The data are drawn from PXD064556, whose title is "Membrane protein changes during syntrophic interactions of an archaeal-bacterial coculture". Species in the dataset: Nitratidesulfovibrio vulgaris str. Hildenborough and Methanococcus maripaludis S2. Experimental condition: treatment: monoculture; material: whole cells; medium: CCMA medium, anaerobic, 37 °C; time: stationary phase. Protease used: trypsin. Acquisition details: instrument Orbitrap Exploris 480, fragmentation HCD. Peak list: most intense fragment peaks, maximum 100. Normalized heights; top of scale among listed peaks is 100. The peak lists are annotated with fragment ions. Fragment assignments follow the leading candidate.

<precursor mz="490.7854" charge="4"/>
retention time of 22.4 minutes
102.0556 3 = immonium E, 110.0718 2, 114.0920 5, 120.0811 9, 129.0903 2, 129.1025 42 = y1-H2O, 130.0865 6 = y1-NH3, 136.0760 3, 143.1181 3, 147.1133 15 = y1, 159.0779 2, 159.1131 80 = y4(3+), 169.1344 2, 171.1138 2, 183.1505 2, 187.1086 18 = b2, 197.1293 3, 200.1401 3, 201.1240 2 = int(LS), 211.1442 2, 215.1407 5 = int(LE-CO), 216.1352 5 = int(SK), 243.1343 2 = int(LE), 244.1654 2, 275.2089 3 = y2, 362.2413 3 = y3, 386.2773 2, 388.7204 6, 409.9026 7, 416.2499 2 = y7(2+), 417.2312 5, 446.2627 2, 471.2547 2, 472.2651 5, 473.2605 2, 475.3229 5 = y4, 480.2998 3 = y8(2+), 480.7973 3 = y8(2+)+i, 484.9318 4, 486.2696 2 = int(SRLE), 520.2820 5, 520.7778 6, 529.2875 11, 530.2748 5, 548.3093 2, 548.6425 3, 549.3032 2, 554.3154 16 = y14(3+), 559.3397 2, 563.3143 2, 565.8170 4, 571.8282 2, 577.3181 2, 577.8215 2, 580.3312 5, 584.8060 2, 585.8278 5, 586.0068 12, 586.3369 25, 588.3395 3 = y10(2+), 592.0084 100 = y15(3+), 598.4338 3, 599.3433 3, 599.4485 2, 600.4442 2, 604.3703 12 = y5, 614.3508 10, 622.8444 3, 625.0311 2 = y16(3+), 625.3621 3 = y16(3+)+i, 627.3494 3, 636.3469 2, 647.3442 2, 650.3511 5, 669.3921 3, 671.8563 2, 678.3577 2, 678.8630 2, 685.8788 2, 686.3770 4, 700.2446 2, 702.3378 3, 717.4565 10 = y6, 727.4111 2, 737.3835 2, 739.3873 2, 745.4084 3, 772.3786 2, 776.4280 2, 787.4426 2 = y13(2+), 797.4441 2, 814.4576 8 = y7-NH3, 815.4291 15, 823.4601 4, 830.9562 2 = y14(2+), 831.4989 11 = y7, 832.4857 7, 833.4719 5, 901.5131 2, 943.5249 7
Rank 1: SVLSRLESEKNIEISKK, confident, 99%
PTMs: none
Mass error: +6.3 ppm
Explained intensity: 57%
Backbone bonds with an ion: 13 of 16
From protein: Histidine--tRNA ligase (hisS, P60921)
Measured neutral mass: 1959.112 Da
Residues whose order the peaks leave open: R5-E7, S8-E9